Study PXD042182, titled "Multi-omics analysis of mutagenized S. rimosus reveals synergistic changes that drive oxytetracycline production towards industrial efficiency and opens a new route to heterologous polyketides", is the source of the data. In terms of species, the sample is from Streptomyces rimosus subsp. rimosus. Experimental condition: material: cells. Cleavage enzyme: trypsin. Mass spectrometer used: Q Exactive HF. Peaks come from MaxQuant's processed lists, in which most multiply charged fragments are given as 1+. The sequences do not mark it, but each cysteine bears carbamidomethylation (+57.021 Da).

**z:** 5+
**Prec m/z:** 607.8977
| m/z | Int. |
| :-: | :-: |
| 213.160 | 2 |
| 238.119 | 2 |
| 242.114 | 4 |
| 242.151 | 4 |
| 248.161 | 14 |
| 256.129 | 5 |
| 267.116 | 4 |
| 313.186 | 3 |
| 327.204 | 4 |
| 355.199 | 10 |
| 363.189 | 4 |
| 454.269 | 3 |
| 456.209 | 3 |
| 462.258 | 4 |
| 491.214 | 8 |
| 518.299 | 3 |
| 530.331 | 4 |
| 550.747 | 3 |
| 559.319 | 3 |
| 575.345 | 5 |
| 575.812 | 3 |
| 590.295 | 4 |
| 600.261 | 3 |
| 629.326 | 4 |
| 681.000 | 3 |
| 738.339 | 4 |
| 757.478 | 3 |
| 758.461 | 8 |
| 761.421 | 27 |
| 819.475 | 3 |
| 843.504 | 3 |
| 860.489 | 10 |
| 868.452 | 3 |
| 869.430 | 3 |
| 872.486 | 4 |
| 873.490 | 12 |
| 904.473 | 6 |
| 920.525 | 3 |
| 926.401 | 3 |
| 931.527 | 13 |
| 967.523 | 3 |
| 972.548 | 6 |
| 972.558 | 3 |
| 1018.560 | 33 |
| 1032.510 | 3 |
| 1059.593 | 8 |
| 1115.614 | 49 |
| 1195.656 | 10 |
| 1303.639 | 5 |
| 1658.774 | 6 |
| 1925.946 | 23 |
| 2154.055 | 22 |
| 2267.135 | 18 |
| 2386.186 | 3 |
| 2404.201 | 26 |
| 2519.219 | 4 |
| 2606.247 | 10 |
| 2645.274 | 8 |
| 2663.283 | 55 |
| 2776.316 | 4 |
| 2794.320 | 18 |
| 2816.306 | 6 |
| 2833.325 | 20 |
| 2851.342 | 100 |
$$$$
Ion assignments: 518.30 = y4, 1032.51 = y8, 1303.64 = y10, 738.34 = y12^2+, 1925.95 = y16, 681.00 = y17^3+, 2154.06 = y18, 2267.14 = y19, 2404.20 = y20, 2519.22 = y21, 2606.25 = y22, 869.43 = y22^3+, 2663.28 = y23, 2794.32 = y24, 2851.34 = y25, 242.15 = b3, 1658.77 = y14-17, 2386.19 = y20-18, 2645.27 = y23-18, 2776.32 = y24-18, 2833.33 = y25-18
Candidates:
1. AIGMGSDHLLDHLLSGDRDRDQDETIR (high)
Modifications: none
Elemental formula: C124H203N41O46S
Monoisotopic mass: 3034.4527 Da
Precursor mass error: -0.2 ppm
Bond coverage: 14 of 26
Protein match: Phosphoglycolate phosphatase (gph1, A0ABY3YVZ8)
Species: Streptomyces rimosus